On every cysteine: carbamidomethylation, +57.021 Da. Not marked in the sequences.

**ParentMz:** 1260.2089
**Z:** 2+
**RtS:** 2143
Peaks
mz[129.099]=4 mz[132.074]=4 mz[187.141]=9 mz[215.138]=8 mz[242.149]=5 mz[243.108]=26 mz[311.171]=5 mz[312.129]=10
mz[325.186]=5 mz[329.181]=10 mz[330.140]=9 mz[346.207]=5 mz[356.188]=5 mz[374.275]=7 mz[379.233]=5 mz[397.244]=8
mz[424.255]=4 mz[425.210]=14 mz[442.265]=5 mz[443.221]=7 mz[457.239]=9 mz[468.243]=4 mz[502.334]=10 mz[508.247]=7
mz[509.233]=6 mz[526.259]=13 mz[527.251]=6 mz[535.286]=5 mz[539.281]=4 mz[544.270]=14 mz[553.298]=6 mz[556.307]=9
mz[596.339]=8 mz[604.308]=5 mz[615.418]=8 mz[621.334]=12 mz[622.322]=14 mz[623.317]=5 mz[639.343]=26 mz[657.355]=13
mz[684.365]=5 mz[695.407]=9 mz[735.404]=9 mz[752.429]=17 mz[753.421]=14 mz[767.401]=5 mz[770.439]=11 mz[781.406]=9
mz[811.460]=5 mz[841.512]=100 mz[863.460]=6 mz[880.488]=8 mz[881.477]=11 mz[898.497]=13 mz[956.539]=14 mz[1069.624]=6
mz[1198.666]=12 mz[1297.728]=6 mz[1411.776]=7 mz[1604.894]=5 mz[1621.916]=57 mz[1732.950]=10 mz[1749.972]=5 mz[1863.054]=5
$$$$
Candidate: TINQSLLQPLNVEIDPEIQKVK 99%
Formula: C112H191N29O36
Calculated monoisotopic mass: 2518.4007 Da
Matched intensity: 75%
Backbone bonds with an ion: 16 of 21
Measured neutral mass: 2518.403 Da
Stretches of unproven order: T1-I2, P9-L10, P16-E17, K20-K22
Peaks accounted for: 374.275 y3, 502.334 y4, 615.418 y5, 841.512 y7, 956.539 y8, 1069.624 y9, 1198.666 y10, 1297.728 y11, 1411.776 y12, 1621.916 y14, 811.460 y14++, 1749.972 y15, 1863.054 y16, 215.138 b2, 329.181 b3, 457.239 b4, 544.270 b5, 657.355 b6, 770.439 b7, 898.497 b8, 1604.894 y14-NH3, 1732.950 y15-NH3, 311.171 b3-H2O, 526.259 b5-H2O, 639.343 b6-H2O, 752.429 b7-H2O, 880.488 b8-H2O, 881.477 b8-NH3, 242.149 internal LQ, 243.108 internal NQ, 312.129 internal NQS-H2O, 325.186 internal PLN, 330.140 internal NQS, 424.255 internal PLNV, 442.265 internal QSLL, 443.221 internal INQS, 468.243 internal PEIQ, 553.298 internal PLNVE, 596.339 internal PEIQK, 695.407 internal PEIQKV

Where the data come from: Derived from Homo sapiens. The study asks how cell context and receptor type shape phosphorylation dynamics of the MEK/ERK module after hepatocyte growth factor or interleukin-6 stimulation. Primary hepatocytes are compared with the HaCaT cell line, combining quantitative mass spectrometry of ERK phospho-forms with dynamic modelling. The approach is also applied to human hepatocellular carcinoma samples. Precursor fragmentation: HCD.